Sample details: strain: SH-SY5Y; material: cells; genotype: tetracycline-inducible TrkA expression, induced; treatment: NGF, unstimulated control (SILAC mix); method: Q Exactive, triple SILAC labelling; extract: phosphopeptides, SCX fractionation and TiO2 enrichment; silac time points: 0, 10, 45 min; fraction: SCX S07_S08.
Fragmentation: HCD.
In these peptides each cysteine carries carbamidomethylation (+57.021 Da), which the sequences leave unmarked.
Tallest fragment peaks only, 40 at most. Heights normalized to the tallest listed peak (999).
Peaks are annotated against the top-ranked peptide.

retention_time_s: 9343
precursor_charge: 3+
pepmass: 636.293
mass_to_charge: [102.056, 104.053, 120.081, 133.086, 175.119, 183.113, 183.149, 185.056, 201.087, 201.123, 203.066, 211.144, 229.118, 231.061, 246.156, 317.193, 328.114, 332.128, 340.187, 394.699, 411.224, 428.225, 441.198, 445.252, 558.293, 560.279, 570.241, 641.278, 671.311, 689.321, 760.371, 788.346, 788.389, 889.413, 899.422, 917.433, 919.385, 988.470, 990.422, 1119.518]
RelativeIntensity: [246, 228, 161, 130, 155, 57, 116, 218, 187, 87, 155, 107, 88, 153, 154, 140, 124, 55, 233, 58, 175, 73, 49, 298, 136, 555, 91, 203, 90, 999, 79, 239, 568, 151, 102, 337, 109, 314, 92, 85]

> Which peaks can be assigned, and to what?
immonium E 102.056, immonium M 104.053, immonium F 120.081, y1 175.119, internal PL-CO 183.149, internal EA 201.087, internal EV-CO 201.123, a2 203.066, internal PL 211.144, internal EV 229.118, b2 231.061, y2 246.156, y3 317.193, b3 328.114, internal MAE 332.128, internal PLE 340.187, y7++ 394.699, internal PLEA 411.224, y4-NH3 428.225, b4 441.198, y4 445.252, internal PLEAF 558.293, y5 560.279, b5 570.241, b6 641.278, y6-H2O 671.311, y6 689.321, b7 788.346, y7 788.389, y8-H2O 899.422, y8 917.433, b8 919.385, y9 988.470, b9 990.422, y10 1119.518

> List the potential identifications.
DDPLEAFMAEVEDQAAR
Chance of being right: 99%

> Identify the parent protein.
ATP-dependent RNA helicase DDX42 (DDX42, Q86XP3), residues 113 to 129.

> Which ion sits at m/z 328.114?
m/z 328.114 represents b3, namely the first 3 residues (DDP), charge 1+.

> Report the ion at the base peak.
Ion: y6. m/z: 689.321. Corresponds to the last 6 residues (EDQAAR), charge 1+.